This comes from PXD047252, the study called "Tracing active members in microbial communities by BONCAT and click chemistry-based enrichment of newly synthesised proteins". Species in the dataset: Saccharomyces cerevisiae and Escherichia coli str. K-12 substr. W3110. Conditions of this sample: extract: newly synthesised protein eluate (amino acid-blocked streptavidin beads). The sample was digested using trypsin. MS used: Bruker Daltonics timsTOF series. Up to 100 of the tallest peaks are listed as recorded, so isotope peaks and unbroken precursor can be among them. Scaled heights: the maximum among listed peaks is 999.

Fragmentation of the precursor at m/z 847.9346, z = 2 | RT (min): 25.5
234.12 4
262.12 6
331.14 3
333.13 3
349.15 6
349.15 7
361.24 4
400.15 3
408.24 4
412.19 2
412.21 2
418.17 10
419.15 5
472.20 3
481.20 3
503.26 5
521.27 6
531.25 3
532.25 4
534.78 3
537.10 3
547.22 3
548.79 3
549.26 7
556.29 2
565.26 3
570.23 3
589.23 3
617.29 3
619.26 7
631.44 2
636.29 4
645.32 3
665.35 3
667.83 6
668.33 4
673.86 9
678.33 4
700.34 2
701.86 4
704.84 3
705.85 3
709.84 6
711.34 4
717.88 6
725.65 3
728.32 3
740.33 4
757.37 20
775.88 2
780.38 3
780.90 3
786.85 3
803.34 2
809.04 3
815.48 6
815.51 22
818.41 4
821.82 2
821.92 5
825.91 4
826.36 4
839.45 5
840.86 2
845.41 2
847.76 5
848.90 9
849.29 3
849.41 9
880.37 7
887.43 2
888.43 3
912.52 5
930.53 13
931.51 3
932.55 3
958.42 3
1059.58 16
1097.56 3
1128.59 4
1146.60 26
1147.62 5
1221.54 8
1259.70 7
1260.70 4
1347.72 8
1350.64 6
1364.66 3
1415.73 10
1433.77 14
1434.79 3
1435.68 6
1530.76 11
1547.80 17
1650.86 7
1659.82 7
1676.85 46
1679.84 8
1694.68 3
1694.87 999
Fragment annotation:
- 361.24: y3 +TLK
- 815.51: y7
- 930.53: y8 +D
- 1059.58: y9 +E
- 1146.60: y10 +S
- 1259.70: y11 +L
- 673.86: y12++ +S
- 1433.77: y13 +S
- 1547.80: y14 +N
- 262.12: b2 +FN
- 349.15: b3 +S
- 549.26: b5 +SL
- 636.29: b6 +S
- 880.37: b8 +ED
- 1221.54: b11 +GQR
- 667.83: b12++ +L
- 1435.68: b13 +T
- 912.52: y8-H2O
- 1128.59: y10-H2O
- 665.35: y12-NH3++
- 1415.73: y13-H2O
- 331.14: b3-H2O
- 418.17: b4-H2O
- 419.15: b4-NH3
- 531.25: b5-H2O
- 709.84: b13-NH3++
- 1530.76: b14-H2O
- 234.12: a2
- 521.27: a5
- 1694.87: p
- 1260.70: y11 iso1
Assignment: FNSSLSEDGQRLTLK [fairly confident]
Formula: C72H119N21O26
Theoretical neutral mass: 1693.8635 Da
Precursor mass error: -5.2 ppm
Bonds covered: 11 of 14
Protein match: Dihydrolipoyllysine-residue acetyltransferase component of pyruvate dehydrogenase complex (aceF, P06959)
Residues: 477-491
Organism: Escherichia coli
Residues whose order the peaks leave open: G9-R11, L14-K15